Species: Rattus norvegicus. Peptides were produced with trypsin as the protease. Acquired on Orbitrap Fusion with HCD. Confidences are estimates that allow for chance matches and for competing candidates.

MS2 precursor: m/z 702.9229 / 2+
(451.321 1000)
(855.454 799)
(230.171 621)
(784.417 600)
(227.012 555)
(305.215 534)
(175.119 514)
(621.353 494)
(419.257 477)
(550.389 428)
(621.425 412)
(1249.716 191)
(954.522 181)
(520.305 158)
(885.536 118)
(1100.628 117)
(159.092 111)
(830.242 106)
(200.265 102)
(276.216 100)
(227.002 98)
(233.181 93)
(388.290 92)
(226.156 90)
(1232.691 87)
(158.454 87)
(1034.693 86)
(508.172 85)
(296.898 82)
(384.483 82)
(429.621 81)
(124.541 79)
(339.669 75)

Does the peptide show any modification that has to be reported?
Yes. Present: a TMTpro tag on the N-terminus and a TMTpro tag on K7.

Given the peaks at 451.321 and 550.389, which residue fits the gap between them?
A difference of 99.068 is observed; it matches valine (V), residue mass 99.068.

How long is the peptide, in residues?
The peptide is 7 residues long.

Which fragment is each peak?
y1 451.321 | b5 855.454 | b4 784.417 | tag ion 305.215 | b3 621.353 | b1 419.257 | y2 550.389 | y3 621.425 | b6 954.522 | b2 520.305 | y5 885.536

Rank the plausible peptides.
(tmtpro)-NTTYAVK(tmtpro) (confident, 98%)